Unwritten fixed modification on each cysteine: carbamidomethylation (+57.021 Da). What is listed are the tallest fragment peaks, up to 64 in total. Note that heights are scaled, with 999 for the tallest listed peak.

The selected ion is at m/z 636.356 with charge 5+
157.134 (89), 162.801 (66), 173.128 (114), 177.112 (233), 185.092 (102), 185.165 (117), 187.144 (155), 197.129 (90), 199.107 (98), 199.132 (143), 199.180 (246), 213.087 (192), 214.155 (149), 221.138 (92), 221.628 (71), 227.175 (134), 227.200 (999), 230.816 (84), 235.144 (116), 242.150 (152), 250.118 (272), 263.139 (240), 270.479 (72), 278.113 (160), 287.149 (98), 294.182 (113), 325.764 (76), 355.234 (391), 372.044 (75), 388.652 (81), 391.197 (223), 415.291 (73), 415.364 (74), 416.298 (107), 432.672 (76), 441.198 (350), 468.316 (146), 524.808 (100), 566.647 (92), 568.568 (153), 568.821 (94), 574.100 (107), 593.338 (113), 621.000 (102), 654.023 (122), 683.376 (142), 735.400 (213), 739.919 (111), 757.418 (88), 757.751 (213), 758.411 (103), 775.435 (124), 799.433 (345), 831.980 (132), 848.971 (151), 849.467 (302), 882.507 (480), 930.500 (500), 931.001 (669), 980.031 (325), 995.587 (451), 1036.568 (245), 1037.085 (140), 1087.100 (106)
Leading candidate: LLQLPDIDPTLVYVQYMKFARRAEGIK [0.90]
Mods: none
Chemical formula: C147H237N37O39S
Theoretical neutral mass: 3176.7420 Da
Matched intensity: 39%
Backbone bonds with an ion: 11 of 26
Species: Drosophila melanogaster
Neutral mass: 3176.744 Da
Order not fixed by the main ion series: P5-D8, Y16-K27
Matched peaks: y12++ 735.40, y13++ 799.43, y14++ 848.97, y15++ 930.50, y16++ 980.03, y17++ 1036.57, y18++ 1087.10, y19+++ 757.42, b2+ 227.18, b3+ 355.23, b4+ 468.32, a2+ 199.18, int(YVQ) 391.20, int(PDID) 441.20, y19+++ isotope 757.75, y14++ isotope 849.47, y15++ isotope 931.00

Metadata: The sample was obtained from Drosophila melanogaster. Ovaries lysed in SDS, acetone precipitated, urea denatured, reduced, alkylated, trypsin digested; biotinylated peptides enriched on streptavidin beads and eluted with acetonitrile/TFA; label-free LC-MS/MS on Orbitrap Eclipse. Recorded for this sample: material: ovary; extract: streptavidin-enriched biotinylated peptides. Protein cleavage by trypsin. The peptide ions were fragmented by HCD; the mass spectrometer was Orbitrap Eclipse.